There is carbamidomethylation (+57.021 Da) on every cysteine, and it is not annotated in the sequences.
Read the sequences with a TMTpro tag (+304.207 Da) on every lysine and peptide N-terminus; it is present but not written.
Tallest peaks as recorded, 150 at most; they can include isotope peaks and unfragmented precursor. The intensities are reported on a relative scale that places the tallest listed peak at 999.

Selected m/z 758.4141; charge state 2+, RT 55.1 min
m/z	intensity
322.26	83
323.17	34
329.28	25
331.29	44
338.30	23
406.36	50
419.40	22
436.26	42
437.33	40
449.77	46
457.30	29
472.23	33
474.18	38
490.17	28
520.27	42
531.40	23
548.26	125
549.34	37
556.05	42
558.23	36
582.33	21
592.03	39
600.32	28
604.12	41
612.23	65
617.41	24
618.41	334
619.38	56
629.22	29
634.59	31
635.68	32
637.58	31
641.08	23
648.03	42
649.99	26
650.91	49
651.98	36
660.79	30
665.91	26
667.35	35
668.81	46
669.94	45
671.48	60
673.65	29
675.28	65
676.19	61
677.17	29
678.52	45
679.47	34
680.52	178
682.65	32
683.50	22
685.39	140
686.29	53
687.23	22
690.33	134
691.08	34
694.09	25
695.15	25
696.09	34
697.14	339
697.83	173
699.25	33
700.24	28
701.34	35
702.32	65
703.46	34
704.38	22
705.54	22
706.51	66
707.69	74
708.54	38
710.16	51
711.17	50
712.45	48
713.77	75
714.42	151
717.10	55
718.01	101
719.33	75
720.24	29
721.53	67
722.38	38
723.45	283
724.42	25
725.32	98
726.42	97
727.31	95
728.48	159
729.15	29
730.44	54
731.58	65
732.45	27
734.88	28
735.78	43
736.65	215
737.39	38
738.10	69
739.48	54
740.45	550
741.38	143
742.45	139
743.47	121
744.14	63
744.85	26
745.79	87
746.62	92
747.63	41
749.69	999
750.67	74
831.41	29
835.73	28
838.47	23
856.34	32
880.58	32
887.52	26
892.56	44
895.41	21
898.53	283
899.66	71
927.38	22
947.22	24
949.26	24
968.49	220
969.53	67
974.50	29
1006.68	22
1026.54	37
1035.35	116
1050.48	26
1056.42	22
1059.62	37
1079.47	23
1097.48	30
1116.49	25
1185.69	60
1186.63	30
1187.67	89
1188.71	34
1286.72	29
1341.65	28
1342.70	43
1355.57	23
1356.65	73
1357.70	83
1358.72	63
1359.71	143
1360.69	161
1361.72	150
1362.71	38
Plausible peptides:
* TPDGRPQEVGR, fairly high, 95%
Mods: only the fixed ones | Chemical formula: C57[13C]7H107N19[15N]2O21 | Error: +0.7 ppm | Cleavages seen: 5 of 10 | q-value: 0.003 | Protein: Integrin alpha-5 (ITGA5, P08648) | Position in protein: 354-364 | Observed mass: 1514.814 Da
Peak labels: y3 (331.29); b1 (406.36); b3-H2O (600.32); b3 (618.41); b3+i (619.38); y6 (685.39); y6+i (686.29); prec-H2O^2 (749.69); b5 (831.41); y8 (898.53); y8+i (899.66); b8 (1185.69); b8+i (1186.63); b10 (1341.65)

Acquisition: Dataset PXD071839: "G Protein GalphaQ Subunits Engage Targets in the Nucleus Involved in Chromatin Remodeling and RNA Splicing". Species of origin: Homo sapiens. The protease used was trypsin. Tandem mass spectra were obtained on Orbitrap Fusion by means of CID fragmentation. Expect fragment mass errors of up to 0.5 m/z.